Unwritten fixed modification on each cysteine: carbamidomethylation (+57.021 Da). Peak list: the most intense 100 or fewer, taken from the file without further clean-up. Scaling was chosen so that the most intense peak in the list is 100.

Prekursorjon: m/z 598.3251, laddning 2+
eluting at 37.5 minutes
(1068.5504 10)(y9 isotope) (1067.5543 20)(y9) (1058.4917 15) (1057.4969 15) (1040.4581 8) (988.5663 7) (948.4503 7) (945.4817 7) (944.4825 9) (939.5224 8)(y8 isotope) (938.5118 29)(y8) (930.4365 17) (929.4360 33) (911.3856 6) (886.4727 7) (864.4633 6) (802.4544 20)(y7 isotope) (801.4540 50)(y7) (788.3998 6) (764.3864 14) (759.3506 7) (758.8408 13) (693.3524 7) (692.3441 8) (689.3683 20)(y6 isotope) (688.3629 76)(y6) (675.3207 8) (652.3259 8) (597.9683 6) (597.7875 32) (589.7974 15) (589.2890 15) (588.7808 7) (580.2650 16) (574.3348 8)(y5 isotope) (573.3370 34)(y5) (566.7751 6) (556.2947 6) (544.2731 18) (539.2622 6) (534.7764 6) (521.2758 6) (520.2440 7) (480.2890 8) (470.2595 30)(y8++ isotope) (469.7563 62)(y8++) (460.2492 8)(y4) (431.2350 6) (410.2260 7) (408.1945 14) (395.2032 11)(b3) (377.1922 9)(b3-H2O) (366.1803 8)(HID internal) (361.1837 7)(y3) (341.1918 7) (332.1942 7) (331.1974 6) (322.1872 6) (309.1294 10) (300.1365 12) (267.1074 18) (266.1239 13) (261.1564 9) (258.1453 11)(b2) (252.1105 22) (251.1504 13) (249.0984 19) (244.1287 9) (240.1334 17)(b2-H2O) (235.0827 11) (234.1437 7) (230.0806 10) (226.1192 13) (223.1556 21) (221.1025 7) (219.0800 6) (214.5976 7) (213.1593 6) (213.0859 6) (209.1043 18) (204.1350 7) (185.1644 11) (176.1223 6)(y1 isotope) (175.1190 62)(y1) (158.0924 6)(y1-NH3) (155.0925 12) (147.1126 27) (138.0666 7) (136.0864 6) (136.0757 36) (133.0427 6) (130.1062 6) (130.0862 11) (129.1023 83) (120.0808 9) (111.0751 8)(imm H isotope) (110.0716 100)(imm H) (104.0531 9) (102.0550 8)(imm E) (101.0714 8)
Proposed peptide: KEHIDLVADR 0.99
Modifications: none; Elemental formula: C51H86N16O17; Calculated mass: 1194.6357 Da; Precursor error: -0.0 ppm; Backbone bonds with an ion: 8 of 9; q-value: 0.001

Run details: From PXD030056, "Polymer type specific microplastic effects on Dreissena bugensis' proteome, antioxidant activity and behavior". Sample source (organism): Dreissena rostriformis bugensis. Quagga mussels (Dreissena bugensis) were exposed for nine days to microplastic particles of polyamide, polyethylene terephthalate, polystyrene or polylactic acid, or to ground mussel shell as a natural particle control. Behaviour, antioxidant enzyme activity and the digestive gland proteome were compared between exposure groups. Recorded for this sample: material: digestive gland. The proteins had been digested by trypsin. The experiment used Q Exactive HF-X as its mass spectrometer.